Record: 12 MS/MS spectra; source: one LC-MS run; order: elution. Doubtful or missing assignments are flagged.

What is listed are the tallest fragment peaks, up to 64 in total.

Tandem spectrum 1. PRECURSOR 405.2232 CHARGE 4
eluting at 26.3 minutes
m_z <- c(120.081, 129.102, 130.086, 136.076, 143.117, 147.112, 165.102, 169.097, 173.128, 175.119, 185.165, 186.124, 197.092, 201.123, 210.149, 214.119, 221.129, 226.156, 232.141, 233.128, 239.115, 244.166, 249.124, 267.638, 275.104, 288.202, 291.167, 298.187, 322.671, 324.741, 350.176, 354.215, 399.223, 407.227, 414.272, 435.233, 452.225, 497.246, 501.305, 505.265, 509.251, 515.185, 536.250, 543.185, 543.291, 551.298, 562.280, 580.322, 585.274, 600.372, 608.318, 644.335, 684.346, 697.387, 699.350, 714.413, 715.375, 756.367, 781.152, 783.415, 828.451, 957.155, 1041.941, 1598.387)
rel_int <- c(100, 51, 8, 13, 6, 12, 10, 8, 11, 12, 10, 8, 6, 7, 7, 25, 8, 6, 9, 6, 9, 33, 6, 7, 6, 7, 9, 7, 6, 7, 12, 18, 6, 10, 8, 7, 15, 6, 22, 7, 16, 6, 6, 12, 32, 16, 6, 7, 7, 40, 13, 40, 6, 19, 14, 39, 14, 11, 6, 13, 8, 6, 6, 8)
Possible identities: {"THVNVVVIGH[+57.0215]VDSGK": "30%", "THVNVVVIGHVD[+57.0215]SGK": "5%"}
Matched peaks, taking the likeliest candidate:
129.102  y(1)-H2O
551.298  b(5)
452.225  b(4)
699.350  y(6)
147.112  y(1)
350.176  y(6)++
756.367  y(7)
291.167  y(3)
239.115  b(2)
186.124  y(2)-H2O
130.086  y(1)-NH3
267.638  b(5)-NH3++
505.265  y(5)
435.233  y(8)++

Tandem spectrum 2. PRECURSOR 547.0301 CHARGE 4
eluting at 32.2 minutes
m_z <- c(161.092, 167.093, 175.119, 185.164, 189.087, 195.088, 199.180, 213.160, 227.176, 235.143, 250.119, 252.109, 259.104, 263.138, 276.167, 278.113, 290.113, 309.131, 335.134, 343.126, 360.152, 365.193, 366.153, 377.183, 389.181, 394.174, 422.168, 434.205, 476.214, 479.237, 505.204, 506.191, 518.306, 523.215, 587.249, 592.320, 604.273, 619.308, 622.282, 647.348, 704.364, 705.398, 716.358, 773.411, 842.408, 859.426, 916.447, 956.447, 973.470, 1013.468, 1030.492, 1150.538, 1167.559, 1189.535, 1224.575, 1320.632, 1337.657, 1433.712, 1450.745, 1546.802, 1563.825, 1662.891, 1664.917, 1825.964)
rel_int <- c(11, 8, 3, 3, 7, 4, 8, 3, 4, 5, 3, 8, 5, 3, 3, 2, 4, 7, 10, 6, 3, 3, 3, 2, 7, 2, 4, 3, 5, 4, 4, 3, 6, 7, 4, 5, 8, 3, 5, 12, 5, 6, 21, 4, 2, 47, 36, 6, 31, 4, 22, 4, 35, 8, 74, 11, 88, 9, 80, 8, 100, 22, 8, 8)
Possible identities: {"TSGNYVIIIGH[+57.0215]NPDENKTR": "50%", "TSGNYVIIIGHNPD[+57.0215]ENKTR": "15%", "TSGNYVIIIGHNPDE[+57.0215]NKTR": "5%"}
Matched peaks, taking the likeliest candidate:
1563.825  y(13)
1337.657  y(11)
1450.745  y(12)
1224.575  y(10)
859.426  y(7)
1167.559  y(9)
973.470  y(8)
1662.891  y(14)
647.348  y(5)
1320.632  y(11)-NH3
161.092  a(2)
335.134  GNY internal
1433.712  y(12)-NH3
604.273  b(6)-H2O
199.180  II-CO internal
1546.802  y(13)-NH3
1825.964  y(15)
252.109  GH[+57.0215] internal
523.215  b(5)
189.087  b(2)
309.131  H[+57.0215]N internal
518.306  y(4)
343.126  b(4)-NH3
956.447  y(8)-NH3
622.282  b(6)
235.143  YV-CO internal
259.104  SGN internal
227.176  II internal
505.204  b(5)-H2O
422.168  SGNY internal
479.237  IGH[+57.0215]N internal
773.411  y(13)-H2O++
366.153  GH[+57.0215]N internal
250.119  NY-CO internal
360.152  b(4)
263.138  YV internal
175.119  y(1)
365.193  IGH[+57.0215] internal
213.160  VI internal
276.167  y(2)
185.164  VI-CO internal
434.205  GNYV internal
506.191  b(5)-NH3
377.183  NYV internal
842.408  y(7)-NH3
278.113  NY internal

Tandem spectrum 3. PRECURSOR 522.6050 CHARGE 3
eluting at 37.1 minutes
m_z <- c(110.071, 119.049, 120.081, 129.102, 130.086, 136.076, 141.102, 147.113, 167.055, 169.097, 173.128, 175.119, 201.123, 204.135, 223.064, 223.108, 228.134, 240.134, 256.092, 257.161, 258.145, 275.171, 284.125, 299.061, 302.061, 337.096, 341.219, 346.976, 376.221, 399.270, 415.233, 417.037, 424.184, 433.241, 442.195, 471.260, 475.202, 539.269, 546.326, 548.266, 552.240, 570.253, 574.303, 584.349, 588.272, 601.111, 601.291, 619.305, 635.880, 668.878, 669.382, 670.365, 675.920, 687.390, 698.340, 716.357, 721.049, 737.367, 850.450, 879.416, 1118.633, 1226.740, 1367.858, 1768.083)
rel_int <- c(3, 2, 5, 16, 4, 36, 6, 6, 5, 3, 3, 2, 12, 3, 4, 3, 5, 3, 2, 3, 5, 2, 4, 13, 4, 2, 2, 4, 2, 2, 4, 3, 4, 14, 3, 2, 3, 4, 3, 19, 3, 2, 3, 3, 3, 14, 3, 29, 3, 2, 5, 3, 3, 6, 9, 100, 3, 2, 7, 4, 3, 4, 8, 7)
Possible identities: {"MKLNISYPAN[+0.9840]GTQK": "98%"}
Species: Candida albicans
Matched peaks:
716.357  y(7)
136.076  imm(Y)
619.305  y(6)
548.266  y(5)
129.102  y(1)-H2O
433.241  y(4)
201.123  IS internal
698.340  y(7)-H2O
850.450  b(7)
687.390  b(6)
147.113  y(1)
141.102  PA-CO internal
258.145  y(2)-NH3
228.134  LN internal
669.382  b(6)-H2O
879.416  y(8)
415.233  y(4)-H2O
130.086  y(1)-NH3
284.125  PAN[+0.9840] internal
169.097  PA internal
257.161  y(2)-H2O
670.365  b(6)-NH3
442.195  PAN[+0.9840]GT internal
601.291  y(6)-H2O
173.128  IS-CO internal
570.253  PAN[+0.9840]GTQ internal
275.171  y(2)
341.219  LNI internal
376.221  y(3)

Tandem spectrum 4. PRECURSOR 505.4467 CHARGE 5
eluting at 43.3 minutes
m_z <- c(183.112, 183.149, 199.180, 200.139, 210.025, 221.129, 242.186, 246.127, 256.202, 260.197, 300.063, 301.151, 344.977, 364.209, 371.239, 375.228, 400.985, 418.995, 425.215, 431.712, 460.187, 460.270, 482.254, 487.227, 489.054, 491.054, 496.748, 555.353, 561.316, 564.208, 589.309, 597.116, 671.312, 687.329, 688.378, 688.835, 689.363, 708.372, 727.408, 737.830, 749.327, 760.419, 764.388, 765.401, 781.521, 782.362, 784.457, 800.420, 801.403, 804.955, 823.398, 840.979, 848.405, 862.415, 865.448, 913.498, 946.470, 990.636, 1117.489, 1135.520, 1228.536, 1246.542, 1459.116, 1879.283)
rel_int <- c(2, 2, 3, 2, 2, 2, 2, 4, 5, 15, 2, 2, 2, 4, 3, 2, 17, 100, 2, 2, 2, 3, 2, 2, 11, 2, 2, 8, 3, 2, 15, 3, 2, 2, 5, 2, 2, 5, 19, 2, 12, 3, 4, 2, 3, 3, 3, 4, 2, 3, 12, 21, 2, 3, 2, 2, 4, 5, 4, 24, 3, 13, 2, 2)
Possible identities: {"GRVFEVC[+57.0215]LADLQGSEDH[+57.0215]SYRK": "20%", "GRVFEVC[+57.0215]LADLQGSED[+57.0215]HSYRK": "15%"}
Matched peaks, taking the likeliest candidate:
1135.520  y(9)
589.309  b(5)
1246.542  y(10)-NH3
688.378  b(6)
1117.489  y(9)-H2O
862.415  y(6)
561.316  a(5)
460.270  b(4)
487.227  y(7)-H2O++
848.405  b(7)
431.712  y(6)++
737.830  y(12)-NH3++
688.835  y(11)++

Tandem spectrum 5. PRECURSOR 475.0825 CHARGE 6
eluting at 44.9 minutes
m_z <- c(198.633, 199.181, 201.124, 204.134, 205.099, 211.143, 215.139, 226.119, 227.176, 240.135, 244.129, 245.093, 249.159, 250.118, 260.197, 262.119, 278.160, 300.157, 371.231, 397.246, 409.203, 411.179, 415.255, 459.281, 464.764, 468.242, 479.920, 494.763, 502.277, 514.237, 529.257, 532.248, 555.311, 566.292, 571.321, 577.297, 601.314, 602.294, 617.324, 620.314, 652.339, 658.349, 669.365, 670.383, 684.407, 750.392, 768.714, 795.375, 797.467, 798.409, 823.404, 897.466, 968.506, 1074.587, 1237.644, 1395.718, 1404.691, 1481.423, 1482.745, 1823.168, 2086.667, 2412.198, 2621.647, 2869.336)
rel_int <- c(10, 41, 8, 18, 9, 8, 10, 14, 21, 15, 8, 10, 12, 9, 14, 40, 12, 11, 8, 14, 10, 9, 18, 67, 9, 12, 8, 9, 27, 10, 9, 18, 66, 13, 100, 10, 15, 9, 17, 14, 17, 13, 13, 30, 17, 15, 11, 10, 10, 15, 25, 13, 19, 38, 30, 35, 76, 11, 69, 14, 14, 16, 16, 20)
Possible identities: {"LAAPSHWMLDKLSGTYAPRPSAGPH[+57.0215]K": "30%"}
Matched peaks:
1482.745  y(14)
1074.587  y(10)
1395.718  y(13)
1237.644  y(11)
502.277  y(9)++
750.392  y(7)
798.409  y(15)++

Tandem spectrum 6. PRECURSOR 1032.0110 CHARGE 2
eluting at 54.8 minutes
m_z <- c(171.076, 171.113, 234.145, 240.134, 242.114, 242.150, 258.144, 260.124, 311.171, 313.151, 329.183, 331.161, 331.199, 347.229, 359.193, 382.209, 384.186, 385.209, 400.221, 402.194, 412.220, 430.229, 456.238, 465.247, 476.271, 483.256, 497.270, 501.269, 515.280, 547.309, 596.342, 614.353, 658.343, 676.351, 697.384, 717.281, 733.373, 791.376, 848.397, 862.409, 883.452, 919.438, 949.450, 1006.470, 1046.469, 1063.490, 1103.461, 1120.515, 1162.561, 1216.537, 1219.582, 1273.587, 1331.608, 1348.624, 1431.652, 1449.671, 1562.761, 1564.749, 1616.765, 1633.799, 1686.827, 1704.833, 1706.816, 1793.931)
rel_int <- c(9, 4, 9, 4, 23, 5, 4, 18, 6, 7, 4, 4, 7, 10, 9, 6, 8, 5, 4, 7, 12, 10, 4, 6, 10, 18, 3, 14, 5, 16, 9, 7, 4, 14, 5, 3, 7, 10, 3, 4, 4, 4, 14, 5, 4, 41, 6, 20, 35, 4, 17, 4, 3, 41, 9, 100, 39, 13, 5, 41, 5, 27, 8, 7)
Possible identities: {"TSAVAALTE[+57.0215]VNSADEAELSK": "75%"}
Matched peaks:
1449.671  y(13)
1063.490  y(10)
1348.624  y(12)
1633.799  y(15)
1562.761  y(14)
1162.561  y(11)
1704.833  y(16)
242.114  b(3)-H2O
260.124  b(3)
483.256  b(6)-H2O
547.309  y(5)
949.450  y(9)
501.269  b(6)
676.351  y(6)
412.220  b(5)-H2O
791.376  y(7)
476.271  y(4)
430.229  b(5)
347.229  y(3)
234.145  y(2)
596.342  b(7)-H2O
1431.652  y(13)-H2O
171.076  b(2)-H2O
359.193  b(4)
331.199  a(4)
614.353  b(7)
1616.765  y(15)-NH3
242.150  AVA internal
1686.827  y(16)-H2O
697.384  b(8)-H2O
862.409  y(8)
258.144  SAV internal
883.452  b(9)-H2O
658.343  y(6)-H2O
329.183  SAVA internal
240.134  SAV-H2O internal
1046.469  y(10)-NH3
171.113  AV internal
1331.608  y(12)-NH3

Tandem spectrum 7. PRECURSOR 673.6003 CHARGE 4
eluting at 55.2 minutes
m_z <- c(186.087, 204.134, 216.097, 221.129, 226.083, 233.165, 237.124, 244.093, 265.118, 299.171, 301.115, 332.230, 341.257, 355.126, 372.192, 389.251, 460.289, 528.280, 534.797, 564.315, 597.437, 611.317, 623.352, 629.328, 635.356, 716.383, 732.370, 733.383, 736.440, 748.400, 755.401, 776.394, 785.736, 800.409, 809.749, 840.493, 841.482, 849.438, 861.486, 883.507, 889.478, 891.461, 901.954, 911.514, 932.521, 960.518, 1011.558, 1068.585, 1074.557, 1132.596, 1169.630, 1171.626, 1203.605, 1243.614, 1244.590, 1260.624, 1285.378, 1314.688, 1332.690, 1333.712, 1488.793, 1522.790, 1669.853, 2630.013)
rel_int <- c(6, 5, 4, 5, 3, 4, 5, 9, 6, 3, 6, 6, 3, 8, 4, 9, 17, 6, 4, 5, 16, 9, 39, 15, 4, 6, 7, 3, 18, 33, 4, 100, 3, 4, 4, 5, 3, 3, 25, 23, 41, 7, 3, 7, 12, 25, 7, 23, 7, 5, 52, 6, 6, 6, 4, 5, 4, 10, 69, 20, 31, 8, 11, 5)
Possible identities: {"LREETFIANEGVYTGQFIYAGK[+57.0215]K": "40%", "LREETFIANEGVYTGQFIYAGKK[+57.0215]": "35%"}
Matched peaks, taking the likeliest candidate:
776.394  b(6)
1332.690  y(11)
1169.630  y(10)
889.478  b(7)
623.352  y(5)
748.400  a(6)
1488.793  y(13)
861.486  a(7)
960.518  b(8)
883.507  y(7)
1068.585  y(9)
736.440  y(6)
460.289  y(4)
629.328  b(5)
932.521  a(8)
1314.688  y(11)-H2O
389.251  y(3)
611.317  b(5)-H2O
244.093  NE internal
1011.558  y(8)
1074.557  b(9)
716.383  y(12)++
301.115  NEG internal
528.280  b(4)
265.118  YT internal
186.087  AN internal
332.230  y(2)
1203.605  b(10)
1260.624  b(11)
237.124  YT-CO internal
216.097  NE-CO internal
534.797  y(9)++
800.409  y(14)-H2O++
299.171  IAN internal
901.954  y(16)++
226.083  NE-H2O internal

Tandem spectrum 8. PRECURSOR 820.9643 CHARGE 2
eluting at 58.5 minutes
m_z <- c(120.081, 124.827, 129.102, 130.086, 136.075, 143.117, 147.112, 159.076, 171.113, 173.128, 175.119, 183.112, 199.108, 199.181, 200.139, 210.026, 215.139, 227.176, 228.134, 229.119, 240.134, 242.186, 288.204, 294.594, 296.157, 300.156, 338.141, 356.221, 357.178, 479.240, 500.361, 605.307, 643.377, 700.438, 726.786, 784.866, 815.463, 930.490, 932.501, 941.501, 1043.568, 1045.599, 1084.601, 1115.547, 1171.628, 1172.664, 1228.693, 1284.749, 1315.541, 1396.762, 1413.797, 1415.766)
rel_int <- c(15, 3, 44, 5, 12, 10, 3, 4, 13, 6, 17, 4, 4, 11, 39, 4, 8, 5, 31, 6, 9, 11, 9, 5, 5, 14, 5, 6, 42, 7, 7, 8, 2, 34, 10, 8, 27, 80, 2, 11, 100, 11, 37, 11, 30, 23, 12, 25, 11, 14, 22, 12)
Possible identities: {"[+57.0215]-AVELKIDDELLVAR": "65%", "AVELK[+57.0215]IDDELLVAR": "5%"}
Matched peaks, taking the likeliest candidate:
1043.568  y(9)
930.490  y(8)
357.178  b(3)
200.139  a(2)
700.438  y(6)
228.134  b(2)
815.463  y(7)
1284.749  y(11)
1413.797  y(12)
175.119  y(1)
1396.762  y(12)-NH3
171.113  VA internal
242.186  LK internal
199.181  LL-CO internal
941.501  b(8)
143.117  VA-CO internal
356.221  ELL internal
229.119  VE internal
227.176  LL internal

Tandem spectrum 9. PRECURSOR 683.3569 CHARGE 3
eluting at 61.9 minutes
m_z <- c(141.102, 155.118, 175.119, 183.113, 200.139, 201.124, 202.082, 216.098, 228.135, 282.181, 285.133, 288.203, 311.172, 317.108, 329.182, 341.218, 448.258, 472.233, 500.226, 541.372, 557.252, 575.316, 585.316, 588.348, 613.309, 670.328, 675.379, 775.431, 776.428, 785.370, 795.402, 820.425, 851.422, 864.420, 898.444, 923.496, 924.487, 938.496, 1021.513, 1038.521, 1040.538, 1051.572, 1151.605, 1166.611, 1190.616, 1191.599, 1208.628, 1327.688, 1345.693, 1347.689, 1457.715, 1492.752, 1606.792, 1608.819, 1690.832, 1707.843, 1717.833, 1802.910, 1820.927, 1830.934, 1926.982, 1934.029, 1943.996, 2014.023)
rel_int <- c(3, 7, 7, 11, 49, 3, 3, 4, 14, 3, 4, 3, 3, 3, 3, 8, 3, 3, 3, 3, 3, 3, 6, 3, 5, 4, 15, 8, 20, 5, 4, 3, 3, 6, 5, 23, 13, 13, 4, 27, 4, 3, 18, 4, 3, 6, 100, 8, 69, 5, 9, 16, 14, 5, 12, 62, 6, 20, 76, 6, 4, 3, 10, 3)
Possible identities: {"NLLTNFHGLDFTSD[+57.0215]KLR": "45%", "NLLTNFHGLDFTSDK[+57.0215]LR": "25%"}
Matched peaks, taking the likeliest candidate:
1208.628  y(10)
1820.927  y(15)
1345.693  y(11)
1707.843  y(14)
200.139  a(2)
1038.521  y(8)
923.496  y(7)
1802.910  y(15)-H2O
776.428  y(6)
1151.605  y(9)
1492.752  y(12)
675.379  y(5)
228.135  b(2)
1606.792  y(13)
1690.832  y(14)-NH3
1327.688  y(11)-H2O
341.218  b(3)
175.119  y(1)
1191.599  y(10)-NH3
216.098  TN internal
285.133  FH internal
588.348  y(4)
1190.616  y(10)-H2O
329.182  LTN internal
1934.029  y(16)
500.226  TNFH internal
288.203  y(2)
311.172  LTN-H2O internal

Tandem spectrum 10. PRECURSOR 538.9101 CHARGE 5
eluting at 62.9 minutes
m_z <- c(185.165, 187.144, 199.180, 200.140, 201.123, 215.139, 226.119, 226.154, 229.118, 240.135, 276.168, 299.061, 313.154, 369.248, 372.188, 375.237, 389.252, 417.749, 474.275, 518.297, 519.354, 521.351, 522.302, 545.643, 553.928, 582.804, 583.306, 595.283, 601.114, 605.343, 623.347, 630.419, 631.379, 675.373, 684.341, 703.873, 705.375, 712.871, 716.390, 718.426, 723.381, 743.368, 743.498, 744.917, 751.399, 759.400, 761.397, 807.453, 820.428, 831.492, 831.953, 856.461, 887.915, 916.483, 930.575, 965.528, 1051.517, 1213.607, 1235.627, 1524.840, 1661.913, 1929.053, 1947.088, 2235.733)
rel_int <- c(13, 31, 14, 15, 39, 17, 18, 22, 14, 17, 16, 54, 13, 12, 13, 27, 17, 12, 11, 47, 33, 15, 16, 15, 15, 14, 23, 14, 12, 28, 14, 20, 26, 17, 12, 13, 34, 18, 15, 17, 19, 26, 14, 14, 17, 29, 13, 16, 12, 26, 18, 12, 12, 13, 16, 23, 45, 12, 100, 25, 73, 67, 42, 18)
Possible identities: {"[+27.9949]-DVSPKPVVVKYGLNHVVSLIENKK": "20%", "DVS[+27.9949]PKPVVVKYGLNHVVSLIENKK": "15%"}
Matched peaks, taking the likeliest candidate:
1661.913  b(15)
1929.053  b(18)-H2O
518.297  y(4)
1947.088  b(18)
831.492  y(7)
631.379  y(5)
1524.840  b(14)
965.528  b(18)-NH3++
751.399  b(7)
389.252  y(3)
807.453  y(14)++
930.575  y(8)
372.188  ENK internal

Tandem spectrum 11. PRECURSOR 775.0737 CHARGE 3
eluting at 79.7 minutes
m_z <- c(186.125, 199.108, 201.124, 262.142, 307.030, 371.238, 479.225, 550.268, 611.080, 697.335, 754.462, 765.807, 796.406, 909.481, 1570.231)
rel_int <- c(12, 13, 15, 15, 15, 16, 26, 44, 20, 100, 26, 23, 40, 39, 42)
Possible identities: {"[+27.9949]-IHEAAFVLPTWADQVLNKKD": "40%"}
Matched peaks:
697.335  b(6)
550.268  b(5)
796.406  b(7)
909.481  b(8)
479.225  b(4)
262.142  y(2)
199.108  PT internal

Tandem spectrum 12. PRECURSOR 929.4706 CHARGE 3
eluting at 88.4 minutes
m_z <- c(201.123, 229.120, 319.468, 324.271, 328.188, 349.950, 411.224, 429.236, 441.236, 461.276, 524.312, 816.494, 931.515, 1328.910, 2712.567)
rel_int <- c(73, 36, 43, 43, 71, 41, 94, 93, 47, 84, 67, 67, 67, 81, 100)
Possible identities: {"[+27.9949]-SIVTLDVKPWDDETDLDELLTNVK": "35%"}
Matched peaks:
411.224  b(4)-H2O
429.236  b(4)
461.276  y(4)
201.123  a(2)
328.188  b(3)
931.515  y(8)
524.312  b(5)-H2O
816.494  y(7)
229.120  b(2)

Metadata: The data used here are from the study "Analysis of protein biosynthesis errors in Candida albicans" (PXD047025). Species sampled: Candida albicans. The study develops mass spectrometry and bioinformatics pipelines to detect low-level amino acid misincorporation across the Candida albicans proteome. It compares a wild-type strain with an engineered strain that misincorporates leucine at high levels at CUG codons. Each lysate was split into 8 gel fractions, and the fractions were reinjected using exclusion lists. Experimental condition: strain: T0; genotype: wild type; material: cells; medium: YPD; time: exponential phase (OD 1.0-1.5). Enzymatic digestion was performed using trypsin. For these measurements the instrument was Q Exactive.